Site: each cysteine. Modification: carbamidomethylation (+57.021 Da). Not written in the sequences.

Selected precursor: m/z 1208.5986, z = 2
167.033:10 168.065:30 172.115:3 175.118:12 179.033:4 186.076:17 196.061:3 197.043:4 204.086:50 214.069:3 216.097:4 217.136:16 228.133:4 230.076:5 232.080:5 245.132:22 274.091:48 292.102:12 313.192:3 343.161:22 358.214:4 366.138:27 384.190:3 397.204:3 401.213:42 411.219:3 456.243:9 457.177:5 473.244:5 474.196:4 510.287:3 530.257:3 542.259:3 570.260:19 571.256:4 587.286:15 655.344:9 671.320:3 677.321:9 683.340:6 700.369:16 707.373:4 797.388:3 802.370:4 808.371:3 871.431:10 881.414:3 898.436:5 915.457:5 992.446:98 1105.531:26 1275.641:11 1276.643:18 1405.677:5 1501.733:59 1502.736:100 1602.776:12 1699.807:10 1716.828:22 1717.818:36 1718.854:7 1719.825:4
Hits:
1. MLLDNINTPEGIIPSMFEPER | 99%
Mods: none
Chemical formula: C106H170N26O34S2
Calculated mass: 2415.1814 Da
Backbone bonds with an ion: 15 of 20
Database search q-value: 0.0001
Residues whose order the peaks leave open: M1-L2, P9-E10, G11-I12, P14-S15, P19-E20
Peak labels: 175.118: y1, 401.213: y3, 530.257: y4, 677.321: y5, 808.371: y6, 992.446: y8, 1105.531: y9, 1275.641: y11, 1501.733: y13, 1602.776: y14, 1716.828: y15, 245.132: b2, 358.214: b3, 473.244: b4, 587.286: b5, 700.369: b6, 915.457: b8, 384.190: y3-NH3, 1699.807: y15-NH3, 570.260: b5-NH3, 683.340: b6-NH3, 797.388: b7-NH3, 898.436: b8-NH3, 217.136: a2, 216.097: internal NT, 228.133: internal NI, 230.076: internal DN, 343.161: internal LDN, 397.204: internal PEGI, 456.243: internal LLDN, 1502.736: y13 isotope, 1717.818: y15 isotope

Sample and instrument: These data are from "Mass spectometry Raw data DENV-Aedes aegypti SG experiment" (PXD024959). The study's record names Aedes aegypti and Dengue virus. The protein sample was treated with trypsin for digestion.